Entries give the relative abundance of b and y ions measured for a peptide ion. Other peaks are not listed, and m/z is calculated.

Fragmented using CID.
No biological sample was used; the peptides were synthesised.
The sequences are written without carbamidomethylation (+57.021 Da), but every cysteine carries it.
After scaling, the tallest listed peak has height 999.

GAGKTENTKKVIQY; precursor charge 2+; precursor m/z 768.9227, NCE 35
310.1397 90 y2
314.1823 36 b4
329.6614 1 b7^2
380.1852 9 b8^2
415.2299 36 b5
423.2238 52 y3
444.2327 1 b9^2
508.2802 35 b10^2
522.2922 22 y4
544.2725 98 b6
557.8144 94 b11^2
561.8113 5 y9^2
612.3351 49 y10^2
614.3564 306 b12^2
650.3872 167 y5
658.3155 64 b7
676.3826 66 y11^2
678.3857 999 b13^2
704.8934 187 y12^2
740.4119 17 y13^2
778.4822 58 y6
879.5298 78 y7
887.4581 191 b9
993.5728 137 y8
1015.5531 167 b10
1114.6215 321 b11
1122.6154 102 y9
1223.6631 222 y10
1227.7056 645 b12
1351.7579 1 y11
1355.7642 2 b13
1408.7794 3 y12

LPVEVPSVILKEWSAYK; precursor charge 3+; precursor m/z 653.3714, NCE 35
191.1103 1 y3^2
211.1441 32 b2
310.1761 40 y2
310.2125 40 b3
381.2133 12 y3
392.1872 2 y6^2
439.2551 43 b4
456.2347 25 y7^2
468.2453 40 y4
512.7767 29 y8^2
538.3235 55 b5
569.3188 17 y9^2
588.3735 15 b11^2
618.8530 15 y10^2
635.3763 50 b6
654.3246 1 y5
662.3690 11 y11^2
710.8954 283 y12^2
722.4083 12 b7
745.9345 5 b13^2
760.4296 196 y13^2
783.3672 120 y6
789.4505 7 b14^2
821.4767 95 b8
824.9509 406 y14^2
824.9691 406 b15^2
874.4851 999 y15^2
906.5007 21 b16^2
911.4622 81 y7
923.0115 252 y16^2
934.5608 54 b9
1024.5463 39 y8
1047.6449 28 b10
1137.6302 20 y9
1175.7399 7 b11
1236.6987 2 y10
1304.7825 1 b12
1323.7307 3 y11
1420.7834 20 y12
1490.8617 1 b13
1519.8519 1 y13

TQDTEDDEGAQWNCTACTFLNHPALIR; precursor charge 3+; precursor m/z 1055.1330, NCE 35
345.1405 46 b3
353.7216 7 y6^2
401.2871 24 y3
410.7430 28 y7^2
446.1881 35 b4
472.3242 14 y4
569.3770 298 y5
575.2308 39 b5
591.3431 28 y10^2
690.2577 70 b6
706.4359 169 y6
706.8770 169 y12^2
757.4008 112 y13^2
805.2846 81 b7
820.4788 135 y7
837.4161 230 y14^2
894.4376 606 y15^2
933.5629 113 y8
934.3272 178 b8
987.4773 854 y16^2
991.3487 64 b9
1062.3859 21 b10
1080.6312 80 y9
1087.0251 270 y18^2
1115.5359 999 y19^2
1180.0571 474 y20^2
1181.6790 137 y10
1190.4443 95 b11
1341.7096 90 y11
1359.6053 411 y23^2
1376.5237 77 b12
1382.0559 12 b24^2
1412.7467 67 y12
1490.5667 32 b13
1495.1400 6 b26^2
1513.7944 20 y13
1531.6720 9 y26^2
1650.5973 13 b14
1673.8251 9 y14
1751.6449 10 b15
1787.8679 12 y15
1822.6820 10 b16
1973.9473 5 y16
1982.7128 3 b17

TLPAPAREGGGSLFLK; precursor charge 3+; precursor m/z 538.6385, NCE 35
204.1363 13 y3^2
215.1390 151 b2
260.1969 60 y2
304.1943 5 y5^2
312.1918 20 b3
354.2136 27 b7^2
361.2158 9 y7^2
383.2289 16 b4
389.7265 23 y8^2
407.2653 75 y3
447.2456 37 b9^2
454.2478 66 y9^2
475.7563 24 b10^2
504.2671 24 b11^2
520.3494 306 y4
532.2984 263 y10^2
547.7831 16 b12^2
551.3188 10 b6
567.8170 12 y11^2
604.3251 31 b13^2
607.3813 54 y5
616.3433 71 y12^2
664.4028 91 y6
700.3882 999 y14^2
707.4199 94 b7
721.4243 193 y7
756.9303 15 y15^2
778.4457 525 y8
836.4625 3 b8
893.4839 7 b9
907.4883 728 y9
1094.5588 1 b12

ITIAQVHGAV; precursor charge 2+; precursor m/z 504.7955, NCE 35
189.1234 3 y2
215.1390 284 b2
246.1448 12 y3
305.6690 2 y6^2
328.2231 25 b3
341.1876 2 y7^2
382.2267 12 b7^2
383.2037 129 y4
397.7296 274 y8^2
399.2602 101 b4
410.7374 28 b8^2
446.2560 478 b9^2
448.2534 50 y9^2
482.2722 214 y5
527.3188 47 b5
610.3307 250 y6
626.3872 48 b6
681.3679 595 y7
763.4461 50 b7
794.4519 999 y8
820.4676 11 b8
891.5047 158 b9
895.4996 130 y9

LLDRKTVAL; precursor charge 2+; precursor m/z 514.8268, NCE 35
203.1390 184 y2
227.1754 191 b2
266.1787 1 y5^2
302.2074 27 y3
342.2024 131 b3
344.2292 192 y6^2
364.2267 61 b6^2
401.7427 119 y7^2
403.2551 19 y4
413.7609 464 b7^2
449.2794 999 b8^2
458.2847 773 y8^2
498.3035 71 b4
531.3501 26 y5
626.3984 279 b5
687.4512 209 y6
727.4461 151 b6
802.4781 286 y7
826.5145 355 b7
897.5516 98 b8
915.5622 54 y8

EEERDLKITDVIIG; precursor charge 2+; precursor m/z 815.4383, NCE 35
259.0925 6 b2
302.2074 10 y3
388.1351 4 b3
401.2758 64 y4
450.7247 17 b7^2
486.3104 12 y9^2
507.2667 63 b8^2
516.3028 8 y5
544.2361 50 b4
615.3041 213 b10^2
617.3505 19 y6
621.8745 32 y11^2
659.2631 191 b5
664.8383 489 b11^2
686.3958 209 y12^2
721.3803 868 b12^2
730.4345 41 y7
750.9171 76 y13^2
772.3472 496 b6
777.9223 999 b13^2
858.5295 52 y8
900.4421 316 b7
971.6136 108 y9
1013.5262 383 b8
1086.6405 14 y10
1114.5739 94 b9
1229.6008 141 b10
1242.7416 12 y11
1328.6692 111 b11
1371.7842 3 y12
1441.7533 19 b12

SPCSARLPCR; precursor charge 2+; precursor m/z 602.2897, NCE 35
175.1190 166 y1
185.0921 31 b2
330.1501 26 b6^2
335.1496 59 y2
345.1227 163 b3
351.1974 35 y5^2
386.6922 87 b7^2
386.7160 87 y6^2
430.2320 214 y7^2
432.1548 999 b4
432.2024 999 y3
435.2185 49 b8^2
503.1919 191 b5
510.2473 263 y8^2
515.2339 155 b9^2
545.2864 812 y4
558.7737 362 y9^2
659.2930 491 b6
701.3875 74 y5
772.3770 693 b7
772.4247 693 y6
859.4567 94 y7
869.4298 43 b8
1019.4873 27 y8
1029.4604 374 b9
1116.5400 3 y9

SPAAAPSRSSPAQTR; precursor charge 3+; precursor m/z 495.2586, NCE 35
175.1190 2 y1
185.0921 68 b2
238.1348 49 y4^2
256.1292 103 b3
276.1666 1 y2
286.6612 30 y5^2
327.1663 94 b4
330.1772 3 y6^2
369.6983 4 b8^2
373.6932 1 y7^2
398.2034 148 b5
404.2252 7 y3
413.2143 5 b9^2
451.7438 1 y8^2
456.7303 72 b10^2
475.2623 8 y4
505.2567 2 b11^2
540.7753 2 b12^2
543.7861 935 y10^2
572.3151 56 y5
579.3047 422 y11^2
582.2882 1 b7
614.8233 711 y12^2
650.3419 999 y13^2
655.3284 5 b14^2
659.3471 3 y6
698.8682 24 y14^2
738.3893 1 b8
746.3792 5 y7
825.4213 1 b9
912.4534 9 b10

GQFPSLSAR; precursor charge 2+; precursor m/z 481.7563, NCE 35
175.1190 7 y1
186.0873 307 b2
246.1561 14 y2
267.1557 1 y5^2
315.6821 57 y6^2
333.1557 457 b3
333.1881 457 y3
389.2163 345 y7^2
430.2085 10 b4
446.2722 18 y4
453.2456 40 y8^2
517.2405 5 b5
533.3042 29 y5
630.3246 999 b6
630.3569 999 y6
717.3566 13 b7
777.4254 528 y7
788.3937 8 b8
905.4839 1 y8

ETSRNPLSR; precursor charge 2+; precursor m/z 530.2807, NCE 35
175.1190 229 y1
231.0975 18 b2
236.6475 3 y4^2
262.1510 130 y2
293.6690 2 y5^2
318.1296 5 b3
343.1668 14 b6^2
371.7196 49 y6^2
375.2350 35 y3
399.7089 18 b7^2
415.2356 90 y7^2
443.2249 17 b8^2
465.7594 999 y8^2
472.2878 691 y4
474.2307 122 b4
586.3307 355 y5
588.2736 178 b5
685.3264 8 b6
742.4318 1 y6
798.4105 283 b7
829.4639 6 y7
885.4424 247 b8
930.5115 4 y8